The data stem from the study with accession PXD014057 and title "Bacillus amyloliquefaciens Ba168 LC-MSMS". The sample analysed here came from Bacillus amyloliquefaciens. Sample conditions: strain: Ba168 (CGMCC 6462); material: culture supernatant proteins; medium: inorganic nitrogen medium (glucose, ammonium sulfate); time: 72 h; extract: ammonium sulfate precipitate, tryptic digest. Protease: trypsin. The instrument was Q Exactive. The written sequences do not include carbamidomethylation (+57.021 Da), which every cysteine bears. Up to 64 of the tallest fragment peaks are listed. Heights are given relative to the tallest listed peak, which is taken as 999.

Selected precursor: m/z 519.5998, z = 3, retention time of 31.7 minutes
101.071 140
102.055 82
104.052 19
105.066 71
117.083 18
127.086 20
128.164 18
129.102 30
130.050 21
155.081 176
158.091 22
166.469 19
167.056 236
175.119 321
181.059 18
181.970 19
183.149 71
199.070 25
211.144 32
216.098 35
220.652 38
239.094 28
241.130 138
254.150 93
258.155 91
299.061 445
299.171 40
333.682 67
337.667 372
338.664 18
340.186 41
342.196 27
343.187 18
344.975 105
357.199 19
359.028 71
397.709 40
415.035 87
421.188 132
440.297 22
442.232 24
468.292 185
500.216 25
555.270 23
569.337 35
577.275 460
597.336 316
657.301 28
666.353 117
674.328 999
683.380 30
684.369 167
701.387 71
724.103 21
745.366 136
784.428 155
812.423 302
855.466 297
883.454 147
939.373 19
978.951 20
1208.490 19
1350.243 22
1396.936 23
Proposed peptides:
1. TRPIESQAPGVMDR - very high
Mods: none; Monoisotopic mass: 1555.7777 Da; Bonds covered: 9 of 13; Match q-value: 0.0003; From protein: ATP synthase subunit alpha (atpA, Q659H2); Species: Bacillus amyloliquefaciens; Neutral mass: 1555.778 Da
Fragment matches:
101.071 140 imm Q
102.055 82 imm E
104.052 19 imm M
105.066 71 none
117.083 18 none
127.086 20 int PG-28
128.164 18 none
129.102 30 none
130.050 21 none
155.081 176 int PG
158.091 22 y1-17
166.469 19 none
167.056 236 none
175.119 321 y1
181.059 18 none
181.970 19 none
183.149 71 int PI-28
199.070 25 none
211.144 32 int PI
216.098 35 int SQ
220.652 38 none
239.094 28 none
241.130 138 b2-17
254.150 93 int PGV
258.155 91 b2
299.061 445 none
299.171 40 b5^2
333.682 67 b6-18^2
337.667 372 y6^2
338.664 18 none
340.186 41 int PIE
342.196 27 none
343.187 18 none
344.975 105 none
357.199 19 none
359.028 71 none
397.709 40 b7-18^2
415.035 87 none
421.188 132 y3
440.297 22 a4
442.232 24 b8^2
468.292 185 b4
500.216 25 int PGVMD
555.270 23 none
569.337 35 a5
577.275 460 y5
597.336 316 b5
657.301 28 y6-17
666.353 117 b6-18
674.328 999 y6
683.380 30 none
684.369 167 b6
701.387 71 none
724.103 21 none
745.366 136 y7
784.428 155 a7
812.423 302 b7
855.466 297 a8
883.454 147 b8
939.373 19 none
978.951 20 none
1208.490 19 none
1350.243 22 none
1396.936 23 none